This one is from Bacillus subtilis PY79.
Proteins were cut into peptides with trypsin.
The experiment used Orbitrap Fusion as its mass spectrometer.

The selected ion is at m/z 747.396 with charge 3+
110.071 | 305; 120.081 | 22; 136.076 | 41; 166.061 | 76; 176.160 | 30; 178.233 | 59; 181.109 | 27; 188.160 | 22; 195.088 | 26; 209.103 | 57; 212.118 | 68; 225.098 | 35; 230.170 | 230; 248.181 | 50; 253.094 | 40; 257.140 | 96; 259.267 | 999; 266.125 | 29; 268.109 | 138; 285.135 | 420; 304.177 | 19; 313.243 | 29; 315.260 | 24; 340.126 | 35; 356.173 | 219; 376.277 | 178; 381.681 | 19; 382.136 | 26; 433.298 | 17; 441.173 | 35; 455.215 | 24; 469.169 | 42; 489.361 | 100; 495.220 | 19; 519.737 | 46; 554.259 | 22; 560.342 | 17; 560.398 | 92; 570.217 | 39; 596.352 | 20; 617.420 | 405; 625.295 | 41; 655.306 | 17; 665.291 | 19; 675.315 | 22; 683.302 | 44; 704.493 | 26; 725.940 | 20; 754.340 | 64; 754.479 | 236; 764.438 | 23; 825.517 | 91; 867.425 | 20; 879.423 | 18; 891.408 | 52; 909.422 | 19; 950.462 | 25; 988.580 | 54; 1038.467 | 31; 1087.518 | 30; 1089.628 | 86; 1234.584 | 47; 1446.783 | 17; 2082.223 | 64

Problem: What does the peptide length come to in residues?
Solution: 18 residues in total.

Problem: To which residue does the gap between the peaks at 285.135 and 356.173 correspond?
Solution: The peaks are 71.038 apart, matching alanine (A) with residue mass 71.037.

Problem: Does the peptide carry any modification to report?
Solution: Yes, it carries a TMT 6/10/11-plex tag on K18.

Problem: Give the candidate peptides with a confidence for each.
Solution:
1) FHALTSHDEITYAHGALK(tmt)	confident, 99%

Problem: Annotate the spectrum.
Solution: 110.071 [imm H]; 120.081 [imm F]; 136.076 [imm Y]; 181.109 [int(HA-CO)]; 195.088 [int(HG)]; 209.103 [int(HA)]; 225.098 [int(SH)]; 230.170 [cleaved tag]; 253.094 [int(HD)]; 257.140 [a2]; 266.125 [int(AHG)]; 285.135 [b2]; 340.126 [int(SHD)]; 356.173 [b3]; 376.277 [y1]; 382.136 [int(HDE)]; 441.173 [int(TSHD)]; 455.215 [b8^2]; 469.169 [int(SHDE)]; 489.361 [y2]; 495.220 [int(HDEI)]; 519.737 [b9^2]; 560.398 [y3]; 617.420 [y4]; 754.479 [y5]; 825.517 [y6]; 891.408 [b8-H2O]; 909.422 [b8]; 988.580 [y7]; 1038.467 [b9]; 1089.628 [y8]; 1234.584 [b11-H2O]; 1446.783 [y11]

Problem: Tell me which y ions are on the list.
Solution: y1, y2, y3, y4, y5, y6, y7, y8 and y11.

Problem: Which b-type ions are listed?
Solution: b2, b3, b8 and b9.